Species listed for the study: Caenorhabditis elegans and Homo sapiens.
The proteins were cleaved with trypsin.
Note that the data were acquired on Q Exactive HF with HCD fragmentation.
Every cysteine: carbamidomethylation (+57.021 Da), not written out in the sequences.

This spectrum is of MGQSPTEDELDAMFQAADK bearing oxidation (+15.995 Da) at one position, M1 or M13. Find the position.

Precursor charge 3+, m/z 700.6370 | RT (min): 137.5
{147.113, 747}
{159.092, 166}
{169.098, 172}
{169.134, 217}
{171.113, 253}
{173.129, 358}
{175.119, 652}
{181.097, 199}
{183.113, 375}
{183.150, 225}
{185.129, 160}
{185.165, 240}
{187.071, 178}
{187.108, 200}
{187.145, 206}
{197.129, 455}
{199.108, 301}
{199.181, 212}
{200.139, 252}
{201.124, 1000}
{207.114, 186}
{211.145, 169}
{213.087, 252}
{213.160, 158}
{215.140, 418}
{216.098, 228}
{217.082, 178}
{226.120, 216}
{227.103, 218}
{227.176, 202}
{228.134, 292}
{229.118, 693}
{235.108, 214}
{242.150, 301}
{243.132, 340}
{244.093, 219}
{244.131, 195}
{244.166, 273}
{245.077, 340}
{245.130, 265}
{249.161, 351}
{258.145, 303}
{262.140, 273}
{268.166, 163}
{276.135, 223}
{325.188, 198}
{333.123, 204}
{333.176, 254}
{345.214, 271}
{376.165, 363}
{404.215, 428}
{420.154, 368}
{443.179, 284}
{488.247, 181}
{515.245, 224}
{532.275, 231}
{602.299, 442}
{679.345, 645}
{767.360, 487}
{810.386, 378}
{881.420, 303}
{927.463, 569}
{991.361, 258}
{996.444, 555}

The site is M1: M(+15.99)GQSPTEDELDAMFQAADK. Placement on M1 fits b4+ at 420.154, y7+ at 810.386 and y9+ at 996.444; placement on M13 does not.

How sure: very strong, 99%
Peaks accounted for: 147.113 [y1+]; 244.131 [y2-H2O+]; 262.140 [y2+]; 333.123 [b3+]; 333.176 [y3+]; 404.215 [y4+]; 420.154 [b4+]; 443.179 [internal-PTED]; 515.245 [y5-NH3+]; 532.275 [y5+]; 679.345 [y6+]; 810.386 [y7+]; 881.420 [y8+]; 991.361 [b9+]; 996.444 [y9+]